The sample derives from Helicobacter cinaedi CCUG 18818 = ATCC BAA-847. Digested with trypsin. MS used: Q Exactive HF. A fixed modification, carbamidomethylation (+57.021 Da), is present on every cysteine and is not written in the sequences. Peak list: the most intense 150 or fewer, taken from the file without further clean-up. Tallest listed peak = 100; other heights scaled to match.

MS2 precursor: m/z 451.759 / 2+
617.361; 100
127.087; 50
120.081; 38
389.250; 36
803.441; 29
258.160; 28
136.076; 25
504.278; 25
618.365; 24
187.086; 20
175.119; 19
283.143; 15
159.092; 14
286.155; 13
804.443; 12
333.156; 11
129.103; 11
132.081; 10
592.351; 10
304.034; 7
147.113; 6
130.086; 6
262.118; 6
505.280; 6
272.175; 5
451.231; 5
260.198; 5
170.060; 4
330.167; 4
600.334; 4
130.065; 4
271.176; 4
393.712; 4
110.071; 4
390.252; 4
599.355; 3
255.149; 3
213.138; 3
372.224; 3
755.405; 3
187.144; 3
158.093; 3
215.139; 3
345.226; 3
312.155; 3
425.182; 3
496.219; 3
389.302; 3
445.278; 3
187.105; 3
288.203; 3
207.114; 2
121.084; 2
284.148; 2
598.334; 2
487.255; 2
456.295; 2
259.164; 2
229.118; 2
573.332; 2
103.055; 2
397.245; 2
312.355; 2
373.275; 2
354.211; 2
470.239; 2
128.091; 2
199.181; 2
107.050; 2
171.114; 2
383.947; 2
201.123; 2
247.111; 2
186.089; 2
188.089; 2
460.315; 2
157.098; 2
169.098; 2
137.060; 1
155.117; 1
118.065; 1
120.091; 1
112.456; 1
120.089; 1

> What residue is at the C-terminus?
Arginine (R)

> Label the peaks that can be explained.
[(175.12, "y1"), (288.20, "y2"), (389.25, "y3"), (504.28, "y4"), (617.36, "y5"), (803.44, "y6"), (286.16, "b2"), (158.09, "y1-17"), (271.18, "y2-17"), (372.22, "y3-17"), (487.26, "y4-17"), (599.36, "y5-18"), (600.33, "y5-17"), (393.71, "y6-17^2"), (258.16, "a2"), (187.14, "internal TI-28"), (201.12, "internal LD-28"), (215.14, "internal TI"), (229.12, "internal LD"), (312.16, "internal LDT-18"), (330.17, "internal LDT"), (159.09, "Imm-W"), (259.16, "a2 13C"), (390.25, "y3 13C"), (505.28, "y4 13C"), (618.37, "y5 13C"), (804.44, "y6 13C")]

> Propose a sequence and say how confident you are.
VWLDTIR, very strong

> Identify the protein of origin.
Ni/Fe hydrogenase cytochrome b subunit (hyaC, A0AAI8QGJ8), residues 127 to 133 (shared; other genes: 1).